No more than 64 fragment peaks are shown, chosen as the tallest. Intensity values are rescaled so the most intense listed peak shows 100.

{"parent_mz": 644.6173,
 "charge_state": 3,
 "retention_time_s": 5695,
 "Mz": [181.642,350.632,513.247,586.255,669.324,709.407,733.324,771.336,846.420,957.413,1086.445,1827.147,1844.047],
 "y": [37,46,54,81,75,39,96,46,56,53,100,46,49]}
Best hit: DFHLEEGEELFYM[Oxidation]EK 90%
Molecular formula: C87H122N18O30S; Calculated mass: 1930.8295 Da; Error: +0.3 ppm; Explained intensity: 62%; Bonds covered: 6 of 14; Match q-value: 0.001; From protein: 3-hydroxyanthranilate 3,4-dioxygenase (RvY_07463-1, A0A1D1V8D2); Location: 47-61; Taxon: Ramazzottius varieornatus; Measured neutral mass: 1930.830 Da; Order not shown by the fragments: D1-L4, G7-E8, Y12-K15
Annotation: b4 at 513.25 | y4 at 586.26 | y5 at 733.32 | b6 at 771.34 | y6 at 846.42 | b8 at 957.41 | b9 at 1086.45

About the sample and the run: Organisms in this study: Ramazzottius varieornatus and Hypsibius exemplaris. The enzyme used for digestion was trypsin. Instrument = Orbitrap Exploris 480; fragmentation = HCD.